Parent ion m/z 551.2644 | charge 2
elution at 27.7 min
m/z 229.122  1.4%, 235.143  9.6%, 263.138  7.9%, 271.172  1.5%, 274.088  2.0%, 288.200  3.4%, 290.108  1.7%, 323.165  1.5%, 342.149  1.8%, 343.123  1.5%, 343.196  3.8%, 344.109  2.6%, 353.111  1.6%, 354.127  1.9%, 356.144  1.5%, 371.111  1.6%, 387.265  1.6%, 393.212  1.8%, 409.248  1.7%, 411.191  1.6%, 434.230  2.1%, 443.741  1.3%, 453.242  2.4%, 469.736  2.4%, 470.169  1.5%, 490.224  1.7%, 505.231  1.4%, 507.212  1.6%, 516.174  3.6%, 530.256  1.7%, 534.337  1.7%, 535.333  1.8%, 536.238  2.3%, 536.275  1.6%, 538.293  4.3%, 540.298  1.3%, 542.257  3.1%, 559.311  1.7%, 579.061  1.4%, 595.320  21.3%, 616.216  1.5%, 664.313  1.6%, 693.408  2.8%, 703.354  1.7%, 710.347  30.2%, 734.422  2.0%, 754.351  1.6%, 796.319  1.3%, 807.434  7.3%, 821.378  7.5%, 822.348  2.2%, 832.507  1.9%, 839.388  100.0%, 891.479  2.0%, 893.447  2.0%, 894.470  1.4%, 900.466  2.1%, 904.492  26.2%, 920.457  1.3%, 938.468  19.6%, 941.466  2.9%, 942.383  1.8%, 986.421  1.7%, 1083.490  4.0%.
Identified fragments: 839.39 (y7) | 710.35 (y6) | 595.32 (y5) | 938.47 (y8) | 235.14 (a2) | 263.14 (b2) | 821.38 (y7-H2O) | 538.29 (y4) | 288.20 (y2) | 542.26 (parent-H2O++) | 469.74 (y8++) | 822.35 (y7-NH3) | 411.19 (y7-H2O++) | 507.21 (b4) | 271.17 (y2-NH3) | 796.32 (b7-H2O) | 920.46 (y8-H2O)
Peptide candidates: {"YVEDGSYLR": 0.99}
Monoisotopic mass: 1100.5138 Da
Mass error: +0.4 ppm
Explained intensity: 65%
Bonds covered: 6 of 8
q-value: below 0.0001
Stretches of unproven order: S6-Y7, L8-R9

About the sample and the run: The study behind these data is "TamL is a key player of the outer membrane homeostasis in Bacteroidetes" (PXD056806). The sample analysed here came from Flavobacterium johnsoniae. Proteins were proteolysed with trypsin. Mass spectrometer used: timsTOF Pro.